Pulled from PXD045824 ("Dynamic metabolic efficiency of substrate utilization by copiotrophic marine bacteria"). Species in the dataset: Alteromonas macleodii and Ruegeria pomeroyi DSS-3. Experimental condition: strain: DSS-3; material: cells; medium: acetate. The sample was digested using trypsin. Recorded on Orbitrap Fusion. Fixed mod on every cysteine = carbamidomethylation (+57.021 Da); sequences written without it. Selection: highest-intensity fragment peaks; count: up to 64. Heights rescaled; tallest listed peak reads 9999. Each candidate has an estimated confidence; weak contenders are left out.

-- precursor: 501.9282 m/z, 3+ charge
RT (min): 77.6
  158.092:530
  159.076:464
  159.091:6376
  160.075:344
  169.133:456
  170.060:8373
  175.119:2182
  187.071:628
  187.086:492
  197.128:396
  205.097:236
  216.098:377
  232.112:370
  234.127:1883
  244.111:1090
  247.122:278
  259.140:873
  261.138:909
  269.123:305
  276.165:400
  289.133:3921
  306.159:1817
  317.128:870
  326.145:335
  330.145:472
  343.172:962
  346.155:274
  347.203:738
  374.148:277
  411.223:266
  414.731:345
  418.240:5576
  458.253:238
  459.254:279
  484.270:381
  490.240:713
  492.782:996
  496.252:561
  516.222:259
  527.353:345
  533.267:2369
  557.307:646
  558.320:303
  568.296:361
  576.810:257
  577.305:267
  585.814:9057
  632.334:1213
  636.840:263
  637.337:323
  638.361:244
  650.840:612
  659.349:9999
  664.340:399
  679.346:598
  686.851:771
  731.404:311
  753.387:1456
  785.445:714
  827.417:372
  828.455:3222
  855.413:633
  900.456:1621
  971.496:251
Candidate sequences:
- WFGERPVVDAATR	99%
Molecular formula: C68H102N20O19 | Precursor mass error: -0.2 ppm | Explained intensity: 65% | Bonds covered: 12 of 12 | Source protein: Shikimate dehydrogenase (NADP(+)) (aroE, Q5LLN1) | Protein positions: 260-272 | Protein's organism: Ruegeria pomeroyi | Measured neutral mass: 1502.763 Da
Ions assigned:
158.092,y1-NH3
159.076,GE-CO internal
159.091,Imm-W
169.133,PV-CO internal
175.119,y1
187.071,GE internal
197.128,PV internal
205.097,FG internal
259.140,y2-NH3
276.165,y2
306.159,a2
343.172,GER internal
347.203,y3
411.223,PVVD internal
414.731,y8^2
418.240,y4
484.270,y9-NH3^2
490.240,FGER internal
492.782,y9^2
496.252,precursor-NH3^3
533.267,y5
557.307,y10^2
576.810,y11-H2O^2
577.305,y11-NH3^2
585.814,y11^2
632.334,y6
650.840,y12-NH3^2
659.349,y12^2
731.404,y7
828.455,y8
855.413,b7-NH3